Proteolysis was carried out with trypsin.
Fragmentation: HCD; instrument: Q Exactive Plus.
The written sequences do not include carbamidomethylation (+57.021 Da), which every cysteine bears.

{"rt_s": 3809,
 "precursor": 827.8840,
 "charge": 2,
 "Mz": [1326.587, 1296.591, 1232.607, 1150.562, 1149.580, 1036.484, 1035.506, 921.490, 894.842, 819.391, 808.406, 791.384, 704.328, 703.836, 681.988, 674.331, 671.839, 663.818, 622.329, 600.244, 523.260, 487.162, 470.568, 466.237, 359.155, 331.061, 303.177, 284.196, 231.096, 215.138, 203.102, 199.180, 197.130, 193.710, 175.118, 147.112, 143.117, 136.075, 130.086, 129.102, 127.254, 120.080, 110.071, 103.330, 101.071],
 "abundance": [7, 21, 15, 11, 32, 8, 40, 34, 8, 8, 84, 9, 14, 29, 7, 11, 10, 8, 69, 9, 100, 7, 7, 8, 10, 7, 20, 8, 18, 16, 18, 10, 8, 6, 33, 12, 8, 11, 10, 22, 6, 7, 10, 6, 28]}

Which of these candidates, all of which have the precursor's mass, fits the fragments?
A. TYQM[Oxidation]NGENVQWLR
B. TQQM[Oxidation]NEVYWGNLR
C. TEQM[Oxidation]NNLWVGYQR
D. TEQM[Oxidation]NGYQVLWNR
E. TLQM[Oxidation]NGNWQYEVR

Answer: C

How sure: very high
Interpreted peaks:
ion	m/z
y1+	175.118
y2+	303.177
y3+	466.237
y4+	523.260
y5+	622.329
y6+	808.406
y7+	921.490
y9+	1149.580
b2+	231.096
b3+	359.155
y6-NH3+	791.384
y10-CH4SO+	1232.607
y11-NH3++	704.328
a2+	203.102
immonium Q	101.071
immonium Y	136.075